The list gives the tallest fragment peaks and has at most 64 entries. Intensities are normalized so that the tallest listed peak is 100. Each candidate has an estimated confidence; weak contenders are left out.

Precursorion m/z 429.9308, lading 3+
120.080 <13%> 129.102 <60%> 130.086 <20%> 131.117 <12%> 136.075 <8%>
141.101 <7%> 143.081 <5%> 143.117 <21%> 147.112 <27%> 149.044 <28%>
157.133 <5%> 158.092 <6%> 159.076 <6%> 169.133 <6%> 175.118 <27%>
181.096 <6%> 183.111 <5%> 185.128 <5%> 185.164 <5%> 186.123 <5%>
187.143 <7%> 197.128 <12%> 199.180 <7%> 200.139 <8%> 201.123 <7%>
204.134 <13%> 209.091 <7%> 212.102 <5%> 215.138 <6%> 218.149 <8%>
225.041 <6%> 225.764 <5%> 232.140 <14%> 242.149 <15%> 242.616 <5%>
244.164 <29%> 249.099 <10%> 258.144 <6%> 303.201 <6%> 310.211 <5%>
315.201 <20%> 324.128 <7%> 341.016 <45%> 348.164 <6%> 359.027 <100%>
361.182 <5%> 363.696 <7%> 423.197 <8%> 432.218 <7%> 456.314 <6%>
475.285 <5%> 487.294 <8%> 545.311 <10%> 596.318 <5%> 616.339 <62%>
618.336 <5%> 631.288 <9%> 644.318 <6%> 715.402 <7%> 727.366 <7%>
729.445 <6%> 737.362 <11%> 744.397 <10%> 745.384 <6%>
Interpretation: (cam)-EHVIKPVIPAK, long shot, 20% or EH(cam)VIKPVIPAK, long shot, 15% or E(cam)HVIKPVIPAK, long shot, 5%
Neutral mass: 1286.771 Da
Assignments for the first candidate: {"y1-H2O": 129.102, "y1-NH3": 130.086, "y1": 147.112, "a1": 159.076, "y2-H2O": 200.139, "y2-NH3": 201.123, "b3²⁺": 212.102, "y2": 218.149, "y3": 315.201, "b2": 324.128, "b3": 423.197, "b8²⁺": 487.294, "b6-NH3": 744.397}

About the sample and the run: The sample comes from Arabidopsis thaliana. Experimental condition: material: anthers; time: flower stage 12-15; extract: immunoprecipitate. The proteins had been digested by trypsin. Instrument used: LTQ. Fragmentation used: HCD.